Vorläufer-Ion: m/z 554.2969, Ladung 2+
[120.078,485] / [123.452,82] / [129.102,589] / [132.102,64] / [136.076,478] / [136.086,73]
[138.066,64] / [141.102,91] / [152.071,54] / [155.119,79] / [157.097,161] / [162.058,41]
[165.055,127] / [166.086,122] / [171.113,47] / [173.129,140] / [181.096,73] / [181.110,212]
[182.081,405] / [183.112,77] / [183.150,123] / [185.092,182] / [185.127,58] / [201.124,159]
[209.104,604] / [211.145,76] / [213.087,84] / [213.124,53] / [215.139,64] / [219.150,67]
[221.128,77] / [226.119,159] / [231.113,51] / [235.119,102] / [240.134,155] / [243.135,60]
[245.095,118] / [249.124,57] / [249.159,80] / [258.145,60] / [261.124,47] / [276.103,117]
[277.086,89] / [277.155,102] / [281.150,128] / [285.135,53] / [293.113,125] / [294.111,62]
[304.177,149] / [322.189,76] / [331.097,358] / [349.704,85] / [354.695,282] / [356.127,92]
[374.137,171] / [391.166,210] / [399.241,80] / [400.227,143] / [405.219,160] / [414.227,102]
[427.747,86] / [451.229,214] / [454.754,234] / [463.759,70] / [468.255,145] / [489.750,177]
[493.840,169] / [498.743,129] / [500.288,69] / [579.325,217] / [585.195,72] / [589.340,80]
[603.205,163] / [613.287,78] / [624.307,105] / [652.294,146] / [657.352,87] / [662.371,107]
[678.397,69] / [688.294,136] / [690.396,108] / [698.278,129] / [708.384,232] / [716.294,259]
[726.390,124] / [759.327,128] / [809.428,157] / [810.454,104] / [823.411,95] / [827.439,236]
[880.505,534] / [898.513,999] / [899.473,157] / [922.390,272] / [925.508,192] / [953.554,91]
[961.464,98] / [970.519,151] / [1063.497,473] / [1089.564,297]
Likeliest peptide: HALEKFTVY
Confidence: 99%
Mods: none | Elemental formula: C53H78N12O14 | Error: +2.9 ppm | Share of listed intensity explained: 32% | Bond coverage: 8 of 8 | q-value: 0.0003 | Organism: Homo sapiens | Precursor neutral mass: 1106.579 Da | Order taken from the database: none
Fragment assignments:
b2 209.104
Imm-F 120.078
Imm-Y 136.076
y1 182.081
b6-H2O 2+ 354.695
b7 827.439
b8-H2O 2+ 454.754
b6-H2O 708.384
b5 579.325
b4 451.229
a2 181.110
b7-H2O 2+ 405.219
b4 2+ 226.119
b7-H2O 809.428
y7 899.473
y8 970.519
b3-H2O 304.177
y2 281.150
b6 726.390
b7 2+ 414.227
y5 657.352
b3 322.189
b8 2+ 463.759

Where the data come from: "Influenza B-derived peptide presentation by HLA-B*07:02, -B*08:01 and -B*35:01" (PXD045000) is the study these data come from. The sample was prepared from Homo sapiens. Cryomilled cell lysis, HLA-I immunoaffinity purification with W6/32, acid elution, RP-HPLC fractionation pooled into 9 pools, iRT peptides spiked; DDA LC-MS/MS on Q Exactive Plus. Recorded for this sample: strain: C1R.B*35:01; material: B-lymphoblastoid cells; genotype: transfected with HLA-B*35:01; treatment: uninfected; extract: HLA class I peptides immunopurified with W6/32 antibody; fraction: pool 8. The workflow contained no protease digestion step.